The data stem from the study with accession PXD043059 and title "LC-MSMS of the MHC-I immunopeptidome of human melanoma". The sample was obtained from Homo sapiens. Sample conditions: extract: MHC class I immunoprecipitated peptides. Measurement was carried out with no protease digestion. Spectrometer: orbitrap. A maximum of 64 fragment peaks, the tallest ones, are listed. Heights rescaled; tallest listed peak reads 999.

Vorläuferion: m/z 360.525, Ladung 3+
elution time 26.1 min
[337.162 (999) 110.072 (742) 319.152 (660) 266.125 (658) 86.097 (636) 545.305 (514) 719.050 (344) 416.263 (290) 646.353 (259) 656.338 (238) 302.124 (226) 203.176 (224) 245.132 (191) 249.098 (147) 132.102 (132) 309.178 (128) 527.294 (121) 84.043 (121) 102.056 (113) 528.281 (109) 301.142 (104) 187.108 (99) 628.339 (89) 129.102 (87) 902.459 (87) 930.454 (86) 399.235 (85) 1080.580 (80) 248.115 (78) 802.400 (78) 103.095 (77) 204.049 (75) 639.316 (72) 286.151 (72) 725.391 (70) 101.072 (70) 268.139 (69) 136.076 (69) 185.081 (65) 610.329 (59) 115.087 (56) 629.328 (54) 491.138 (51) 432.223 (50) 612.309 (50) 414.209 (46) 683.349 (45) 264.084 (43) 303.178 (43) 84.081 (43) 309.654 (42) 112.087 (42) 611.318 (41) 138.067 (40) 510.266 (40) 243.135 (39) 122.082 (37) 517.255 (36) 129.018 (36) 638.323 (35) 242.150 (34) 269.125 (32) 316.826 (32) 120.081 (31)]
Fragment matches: 132.102: y1 +L | 416.263: y3 +RQ | 545.305: y4 +E | 646.353: y5 +T | 266.125: b2 +HQ | 337.162: b3 +A | 268.139: b5^2+ +PT | 242.150: y2-H2O | 243.135: y2-NH3 | 399.235: y3-NH3 | 527.294: y4-H2O | 528.281: y4-NH3 | 628.339: y5-H2O | 629.328: y5-NH3 | 725.391: y6-H2O | 248.115: b2-H2O | 249.098: b2-NH3 | 319.152: b3-H2O | 517.255: b5-H2O | 802.400: b7-H2O | 930.454: b8-H2O | 286.151: ER internal | 414.209: ERQ internal | 612.309: PTERQ internal | 86.097: immonium L/I | 101.072: immonium Q | 102.056: immonium E | 110.072: immonium H | 112.087: immonium R-NH3
Matches: {"HQAPTERQL": "99%"}
Mods: none | Intensity explained: 68% | Bond coverage: 6 of 8 | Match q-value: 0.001 | Species: Homo sapiens | Precursor neutral mass: 1078.553 Da | Order not fixed by the main ion series: H1-Q2, R7-Q8